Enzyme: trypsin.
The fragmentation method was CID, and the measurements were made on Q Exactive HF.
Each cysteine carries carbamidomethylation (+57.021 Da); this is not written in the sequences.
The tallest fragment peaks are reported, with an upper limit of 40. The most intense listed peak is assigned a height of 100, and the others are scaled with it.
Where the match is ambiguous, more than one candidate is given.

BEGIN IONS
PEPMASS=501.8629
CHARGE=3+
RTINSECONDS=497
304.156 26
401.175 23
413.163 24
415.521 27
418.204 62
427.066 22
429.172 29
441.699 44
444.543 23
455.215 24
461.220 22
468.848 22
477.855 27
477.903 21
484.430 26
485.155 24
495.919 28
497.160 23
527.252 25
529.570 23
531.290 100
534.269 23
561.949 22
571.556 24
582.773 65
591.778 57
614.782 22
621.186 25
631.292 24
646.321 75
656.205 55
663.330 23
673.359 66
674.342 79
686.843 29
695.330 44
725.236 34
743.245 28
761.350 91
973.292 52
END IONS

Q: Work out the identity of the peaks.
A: y2 304.156, y3 418.204, y4 531.290, y5 646.321, y6 761.350, b6 656.205, b7 743.245, b9 973.292, y3-NH3 401.175, b7-H2O 725.236

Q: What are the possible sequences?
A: CGHGEDSDDLNER
Match probability: 99%